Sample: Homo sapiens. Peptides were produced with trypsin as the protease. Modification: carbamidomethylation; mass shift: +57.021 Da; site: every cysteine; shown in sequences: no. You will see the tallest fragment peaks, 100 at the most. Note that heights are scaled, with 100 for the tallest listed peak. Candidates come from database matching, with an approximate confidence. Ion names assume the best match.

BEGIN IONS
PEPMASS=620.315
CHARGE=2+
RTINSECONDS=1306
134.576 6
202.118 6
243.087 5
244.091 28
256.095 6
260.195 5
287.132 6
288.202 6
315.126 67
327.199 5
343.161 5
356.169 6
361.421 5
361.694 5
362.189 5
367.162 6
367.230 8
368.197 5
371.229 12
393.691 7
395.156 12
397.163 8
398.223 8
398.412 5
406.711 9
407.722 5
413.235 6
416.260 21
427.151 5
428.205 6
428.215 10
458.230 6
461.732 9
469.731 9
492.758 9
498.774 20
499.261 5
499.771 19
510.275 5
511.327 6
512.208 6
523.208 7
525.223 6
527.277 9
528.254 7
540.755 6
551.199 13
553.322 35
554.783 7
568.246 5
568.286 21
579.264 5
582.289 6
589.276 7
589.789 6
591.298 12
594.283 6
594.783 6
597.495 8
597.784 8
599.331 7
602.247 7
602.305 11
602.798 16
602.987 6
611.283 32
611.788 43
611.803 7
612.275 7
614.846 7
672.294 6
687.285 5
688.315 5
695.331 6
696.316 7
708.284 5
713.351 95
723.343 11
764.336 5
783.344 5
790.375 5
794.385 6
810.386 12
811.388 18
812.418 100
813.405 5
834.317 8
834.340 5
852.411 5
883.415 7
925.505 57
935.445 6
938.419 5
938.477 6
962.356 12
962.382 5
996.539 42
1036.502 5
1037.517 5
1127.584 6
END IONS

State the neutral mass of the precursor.
1238.615 Da, from (m/z − 1.00728) × 2.

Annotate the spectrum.
m/z 288.202: y2
m/z 416.260: y3
m/z 553.322: y4
m/z 713.351: y5
m/z 812.418: y6
m/z 406.711: y6 2+
m/z 925.505: y7
m/z 996.539: y8
m/z 498.774: y8 2+
m/z 244.091: b2
m/z 315.126: b3
m/z 428.215: b4
m/z 527.277: b5
m/z 696.316: y5-NH3
m/z 554.783: y9-NH3 2+
m/z 287.132: a3
m/z 611.803: prec-NH3 2+
m/z 397.163: internal VCH
m/z 525.223: internal VCHQ

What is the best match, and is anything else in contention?
NEALVCHQIR (secure, 99%)

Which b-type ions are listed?
b2, b3, b4 and b5.

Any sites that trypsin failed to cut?
No, none.